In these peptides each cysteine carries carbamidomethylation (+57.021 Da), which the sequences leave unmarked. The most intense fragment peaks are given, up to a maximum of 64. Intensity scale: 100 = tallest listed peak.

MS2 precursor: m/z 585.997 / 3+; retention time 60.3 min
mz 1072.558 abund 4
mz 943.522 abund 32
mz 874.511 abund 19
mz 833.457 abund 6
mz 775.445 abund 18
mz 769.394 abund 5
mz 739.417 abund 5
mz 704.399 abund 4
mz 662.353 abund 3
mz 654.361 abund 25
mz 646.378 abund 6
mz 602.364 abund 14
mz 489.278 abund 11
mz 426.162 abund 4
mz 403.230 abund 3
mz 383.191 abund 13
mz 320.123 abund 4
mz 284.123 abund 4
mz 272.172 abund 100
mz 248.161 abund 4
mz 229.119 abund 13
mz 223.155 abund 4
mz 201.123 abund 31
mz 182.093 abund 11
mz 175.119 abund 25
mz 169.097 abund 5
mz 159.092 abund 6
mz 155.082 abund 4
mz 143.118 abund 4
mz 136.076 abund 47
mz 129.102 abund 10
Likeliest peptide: LPVHVSAAVLDPAVDPR - leaning, 70%; or IPVHVSAAVLDPAVDPR - doubtful, 20%
I/L variants: identical fragment masses.
Measured neutral mass: 1754.969 Da
Ions assigned for the first candidate:
169.10,int(PA)
175.12,y1
201.12,int(LD-CO)
229.12,int(LD)
272.17,y2
284.12,int(DPA)
383.19,int(DPAV)
654.36,y6
704.40,b7
769.39,y7
775.45,b8
874.51,b9

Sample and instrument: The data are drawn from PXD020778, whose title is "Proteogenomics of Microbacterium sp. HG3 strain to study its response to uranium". Sampled organism(s): Microbacterium sp. The sample: strain: HG3. Protein digestion was performed with trypsin. Mass spectrometer used: Q Exactive HF.